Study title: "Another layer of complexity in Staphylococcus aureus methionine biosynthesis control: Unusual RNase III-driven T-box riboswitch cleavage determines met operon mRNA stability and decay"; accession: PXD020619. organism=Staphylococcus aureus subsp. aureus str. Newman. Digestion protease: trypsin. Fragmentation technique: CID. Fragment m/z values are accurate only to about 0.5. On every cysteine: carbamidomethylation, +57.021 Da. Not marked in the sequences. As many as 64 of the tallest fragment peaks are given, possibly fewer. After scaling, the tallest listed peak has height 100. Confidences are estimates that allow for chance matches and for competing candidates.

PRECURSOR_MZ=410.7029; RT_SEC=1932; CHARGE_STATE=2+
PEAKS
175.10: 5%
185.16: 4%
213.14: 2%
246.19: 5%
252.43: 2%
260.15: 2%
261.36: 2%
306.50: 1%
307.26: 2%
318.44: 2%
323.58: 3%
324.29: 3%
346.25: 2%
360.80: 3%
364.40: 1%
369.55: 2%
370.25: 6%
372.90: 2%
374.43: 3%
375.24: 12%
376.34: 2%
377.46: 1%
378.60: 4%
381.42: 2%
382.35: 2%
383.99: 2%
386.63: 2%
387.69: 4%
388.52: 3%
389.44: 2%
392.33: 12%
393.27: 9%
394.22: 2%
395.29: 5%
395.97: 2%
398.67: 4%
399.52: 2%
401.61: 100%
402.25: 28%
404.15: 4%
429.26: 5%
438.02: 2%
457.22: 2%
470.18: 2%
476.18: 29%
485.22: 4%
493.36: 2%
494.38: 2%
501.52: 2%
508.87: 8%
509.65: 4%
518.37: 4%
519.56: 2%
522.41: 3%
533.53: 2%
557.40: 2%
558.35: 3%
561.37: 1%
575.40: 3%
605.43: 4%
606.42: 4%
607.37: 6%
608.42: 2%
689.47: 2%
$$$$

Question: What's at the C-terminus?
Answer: Arginine, written R.

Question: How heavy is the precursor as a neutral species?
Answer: 819.391 Da, from (m/z − 1.00728) × 2.

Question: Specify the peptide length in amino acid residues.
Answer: Residues: 7.

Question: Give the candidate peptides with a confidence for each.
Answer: QGLM(+15.99)EAR [99%]

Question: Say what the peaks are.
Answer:
ion	m/z
precursor-H2O(2+)	401.61
y3	375.24
y2	246.19
y1	175.10
b4-NH3	429.26
b5	575.40
y3 iso1	376.34

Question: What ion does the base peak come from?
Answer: At m/z 401.61 the ion is precursor-H2O(2+), which denotes the whole peptide after loss of water.

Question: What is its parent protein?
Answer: Uncharacterized protein (NWMN_1746, A0A0H3KHB9), residues 130 to 136.

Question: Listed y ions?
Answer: y1, y2 and y3.

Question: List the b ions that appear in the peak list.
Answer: b5.